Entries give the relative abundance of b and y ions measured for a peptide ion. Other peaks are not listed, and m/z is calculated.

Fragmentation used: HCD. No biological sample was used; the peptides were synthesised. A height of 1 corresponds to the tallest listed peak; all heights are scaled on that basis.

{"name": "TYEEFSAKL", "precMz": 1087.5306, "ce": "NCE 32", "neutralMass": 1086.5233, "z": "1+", "mz": [260.197,265.118,331.234,394.161,418.266,523.203,565.334,670.272,694.377,757.304,823.420,828.341,956.436], "intensity": [0.66,0.90,0.29,0.80,0.66,1.00,0.48,0.22,0.32,0.21,0.28,0.12,0.07], "label": ["y2","b2","y3","b3","y4","b4","y5","b5","y6","b6","y7","b7","b8"]}

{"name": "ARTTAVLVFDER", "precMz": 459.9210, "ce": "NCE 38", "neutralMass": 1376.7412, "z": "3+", "mz": [175.119,228.146,304.162,419.188,430.241,501.278,566.257,600.346,665.325,713.430,778.409,812.499], "intensity": [0.26,0.02,1.00,0.15,0.05,0.48,0.42,0.63,0.31,0.30,0.10,0.02], "label": ["y1","b2","y2","y3","b4","b5","y4","b6","y5","b7","y6","b8"]}

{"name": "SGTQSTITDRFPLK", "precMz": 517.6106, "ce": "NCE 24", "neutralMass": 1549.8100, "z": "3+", "mz": [145.061,147.113,246.108,330.713,357.250,374.167,438.751,495.293,545.816,589.332,646.318,653.362,660.419,703.886,732.396,876.494], "intensity": [0.13,0.11,0.10,0.04,0.03,0.02,0.04,0.06,0.17,1.00,0.01,0.62,0.03,0.40,0.24,0.04], "label": ["b2","y1","b3","y5++","y3","b4","y7++","y8++","y9++","y10++","b12++","y11++","y5","y12++","y13++","y7"]}

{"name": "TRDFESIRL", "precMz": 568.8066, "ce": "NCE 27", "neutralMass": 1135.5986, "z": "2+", "mz": [258.156,373.183,488.319,503.259,518.283,617.362,649.294,736.326,764.430,849.410,879.457], "intensity": [0.30,0.40,0.60,1.00,0.10,0.10,0.60,0.40,0.60,0.40,0.90], "label": ["b2","b3","y4","b8++","y8++","y5","b5","b6","y6","b7","y7"]}

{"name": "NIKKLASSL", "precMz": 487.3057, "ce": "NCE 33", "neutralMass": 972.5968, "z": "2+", "mz": [132.102,219.134,228.134,306.166,356.229,373.742,377.203,378.242,421.758,430.284,484.324,490.287,597.408,618.382,668.445,746.477,755.477,842.509,859.561], "intensity": [0.24,0.37,0.18,0.07,0.04,0.08,0.02,0.01,0.04,0.17,0.05,0.04,0.10,0.27,0.11,1.00,0.09,0.05,0.05], "label": ["y1","y2","b2","y3","b3","y7++","y4","b7++","b8++","y8++","b4","y5","b5","y6","b6","y7","b7","b8","y8"]}

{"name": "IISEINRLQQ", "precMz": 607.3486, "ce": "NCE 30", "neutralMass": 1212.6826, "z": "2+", "mz": [147.076,227.175,275.135,314.207,413.743,443.250,534.314,550.807,658.363,771.447,826.478,900.490,939.562,987.522,1067.621,1100.606], "intensity": [0.39,0.26,0.02,0.03,0.01,0.06,0.04,0.02,0.18,0.16,0.05,0.11,0.07,1.00,0.14,0.08], "label": ["y1","b2","y2","b3","b7++","b4","b9++","y9++","y5","y6","b7","y7","b8","y8","b9","y9"]}

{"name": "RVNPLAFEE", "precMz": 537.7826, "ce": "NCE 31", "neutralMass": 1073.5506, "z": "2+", "mz": [148.060,234.140,256.177,290.682,326.200,370.220,399.735,424.171,467.272,495.209,580.357,651.394,705.345,798.462,927.505], "intensity": [0.37,0.02,0.01,0.12,0.14,0.21,0.03,0.09,0.02,0.02,0.31,1.00,0.04,0.60,0.33], "label": ["y1","b4++","b2","b5++","b6++","b3","b7++","y3","b4","y4","b5","b6","y6","b7","b8"]}

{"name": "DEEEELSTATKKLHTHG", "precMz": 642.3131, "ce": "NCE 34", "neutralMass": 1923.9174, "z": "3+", "mz": [213.098,245.077,314.146,346.696,374.119,410.743,451.205,461.267,496.785,503.162,547.309,564.289,590.825,632.205,647.367,692.384,711.889,776.410,820.479,840.931,921.526,992.564,1093.611,1180.643,1293.727], "intensity": [0.59,1.00,0.28,0.01,0.20,0.02,0.21,0.05,0.10,0.05,0.13,0.15,0.43,0.02,0.33,0.14,0.26,0.24,0.08,0.24,0.11,0.08,0.06,0.08,0.02], "label": ["y2","b2","y3","y6++","b3","y7++","y4","y8++","y9++","b4","y10++","y5","y11++","b5","y12++","y6","y13++","y14++","y7","y15++","y8","y9","y10","y11","y12"]}

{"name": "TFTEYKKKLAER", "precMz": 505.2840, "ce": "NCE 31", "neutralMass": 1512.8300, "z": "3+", "mz": [175.119,249.123,308.692,372.740,375.199,436.787,488.283,513.785,518.319,570.327,582.840,616.378,633.364,706.898,744.473,872.568,1035.631], "intensity": [0.08,0.12,0.02,0.02,0.05,0.03,0.09,0.01,0.17,0.03,0.10,0.09,1.00,0.13,0.07,0.02,0.02], "label": ["y1","b2","y5++","y6++","y3","y7++","y4","b8++","y8++","b9++","y9++","y5","y10++","y11++","y6","y7","y8"]}

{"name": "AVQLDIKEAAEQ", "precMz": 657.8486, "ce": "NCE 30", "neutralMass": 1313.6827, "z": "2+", "mz": [147.076,171.113,276.119,299.171,347.156,412.255,418.193,484.774,527.282,547.236,572.796,640.366,675.331,788.415,897.504,903.442,968.541,1016.526,1039.578,1144.584,1168.621], "intensity": [1.00,0.43,0.14,0.93,0.08,0.11,0.04,0.02,0.22,0.06,0.06,0.13,0.31,0.26,0.07,0.49,0.10,0.39,0.11,0.10,0.09], "label": ["y1","b2","y2","b3","y3","b4","y4","b9++","b5","y5","y10++","b6","y6","y7","b8","y8","b9","y9","b10","y10","b11"]}

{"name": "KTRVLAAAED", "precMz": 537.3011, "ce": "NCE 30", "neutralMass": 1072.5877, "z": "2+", "mz": [134.045,263.087,334.124,335.224,370.742,386.251,405.162,406.261,470.782,598.404,669.441,740.478,811.515,844.452,940.557,945.500], "intensity": [0.15,0.23,0.10,0.05,0.32,0.06,0.07,0.68,1.00,0.10,0.21,0.48,0.78,0.03,0.16,0.11], "label": ["y1","y2","y3","b6++","b7++","b3","y4","b8++","b9++","b5","b6","b7","b8","y8","b9","y9"]}

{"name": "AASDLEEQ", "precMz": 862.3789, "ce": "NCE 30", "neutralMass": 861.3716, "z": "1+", "mz": [143.081,147.076,230.114,276.119,345.140,405.162,458.225,518.246,587.267,633.273,716.310], "intensity": [0.26,0.68,0.13,0.29,1.00,0.11,0.59,0.10,0.53,0.04,0.20], "label": ["b2","y1","b3","y2","b4","y3","b5","y4","b6","y5","b7"]}